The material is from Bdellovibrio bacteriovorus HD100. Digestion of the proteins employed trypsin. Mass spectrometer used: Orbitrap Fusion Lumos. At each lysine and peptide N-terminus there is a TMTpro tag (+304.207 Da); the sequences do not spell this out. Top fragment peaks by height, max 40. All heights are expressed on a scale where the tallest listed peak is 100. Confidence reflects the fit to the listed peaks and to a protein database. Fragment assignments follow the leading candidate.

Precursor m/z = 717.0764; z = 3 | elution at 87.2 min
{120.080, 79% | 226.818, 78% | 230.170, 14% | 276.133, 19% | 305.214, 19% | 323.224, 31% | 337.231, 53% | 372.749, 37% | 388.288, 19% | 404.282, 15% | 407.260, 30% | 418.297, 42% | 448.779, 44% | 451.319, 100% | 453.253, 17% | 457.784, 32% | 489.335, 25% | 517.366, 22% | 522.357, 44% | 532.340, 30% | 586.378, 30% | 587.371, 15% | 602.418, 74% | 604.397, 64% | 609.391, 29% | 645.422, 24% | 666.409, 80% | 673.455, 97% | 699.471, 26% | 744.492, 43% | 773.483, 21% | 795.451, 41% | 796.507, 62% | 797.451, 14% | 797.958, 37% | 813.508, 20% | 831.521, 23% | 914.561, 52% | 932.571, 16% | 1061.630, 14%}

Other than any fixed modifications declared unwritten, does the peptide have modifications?
No, there is none to report.

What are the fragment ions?
y1 (451.319), y2 (522.357), y3 (609.391), y4 (666.409), y5 (795.451), b1 (418.297), b2 (489.335), b3 (602.418), b4 (673.455), b5 (744.492), b6 (831.521), b7 (932.571), y6-H2O(2+) (453.253), b6-H2O (813.508), b7-H2O (914.561), b8-H2O (1061.630), internal FQ (276.133), imm F (120.080), intact tag (305.214)

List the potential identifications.
IALAASTFFQEGSAK (99%)

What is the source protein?
Chemotaxis protein MotB (B9G79_17565, A0A1Z3NCT3), residues 128 to 142 (not unique: other genes encoding it, 1).